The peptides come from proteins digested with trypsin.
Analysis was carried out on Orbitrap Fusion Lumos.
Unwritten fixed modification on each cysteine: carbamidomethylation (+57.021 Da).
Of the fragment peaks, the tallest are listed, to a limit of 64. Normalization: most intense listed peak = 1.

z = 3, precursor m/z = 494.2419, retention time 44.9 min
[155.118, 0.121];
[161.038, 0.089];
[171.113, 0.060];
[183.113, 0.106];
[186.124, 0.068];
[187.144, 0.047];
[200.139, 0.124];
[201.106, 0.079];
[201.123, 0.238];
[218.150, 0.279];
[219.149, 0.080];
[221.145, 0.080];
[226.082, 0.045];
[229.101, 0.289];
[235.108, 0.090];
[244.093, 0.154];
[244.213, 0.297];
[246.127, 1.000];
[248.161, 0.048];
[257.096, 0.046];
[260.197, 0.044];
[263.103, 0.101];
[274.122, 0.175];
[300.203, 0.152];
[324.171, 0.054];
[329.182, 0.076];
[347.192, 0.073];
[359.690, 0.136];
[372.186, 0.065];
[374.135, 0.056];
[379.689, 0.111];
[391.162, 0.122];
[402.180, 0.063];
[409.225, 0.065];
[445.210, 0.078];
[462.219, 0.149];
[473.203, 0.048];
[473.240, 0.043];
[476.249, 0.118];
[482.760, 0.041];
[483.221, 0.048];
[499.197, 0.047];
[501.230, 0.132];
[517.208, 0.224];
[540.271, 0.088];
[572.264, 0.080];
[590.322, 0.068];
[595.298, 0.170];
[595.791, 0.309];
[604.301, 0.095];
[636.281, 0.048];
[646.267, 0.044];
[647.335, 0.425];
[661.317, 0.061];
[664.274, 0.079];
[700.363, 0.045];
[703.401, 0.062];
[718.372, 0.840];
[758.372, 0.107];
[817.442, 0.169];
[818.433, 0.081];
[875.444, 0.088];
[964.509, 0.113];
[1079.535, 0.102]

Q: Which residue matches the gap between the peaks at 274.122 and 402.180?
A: The spacing of 128.058 matches glutamine (Q), whose residue mass is 128.059.

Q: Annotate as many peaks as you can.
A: 218.150 y2, 347.192 y3, 462.219 y4, 647.335 y6, 324.171 y6++, 718.372 y7, 359.690 y7++, 817.442 y8, 409.225 y8++, 964.509 y9, 482.760 y9++, 1079.535 y10, 540.271 y10++, 604.301 y11++, 274.122 b2, 402.180 b3, 517.208 b4, 664.274 b5, 200.139 y2-H2O, 201.123 y2-NH3, 329.182 y3-H2O, 700.363 y7-H2O, 595.298 y11-H2O++, 595.791 y11-NH3++, 499.197 b4-H2O, 646.267 b5-H2O, 246.127 a2, 636.281 a5, 171.113 int. VA, 186.124 int. GK, 235.108 int. DF-CO, 244.093 int. QD, 263.103 int. DF, 372.186 int. AGKD, 391.162 int. QDF

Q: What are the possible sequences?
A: CLQDFVAGKDEAK, probability 0.99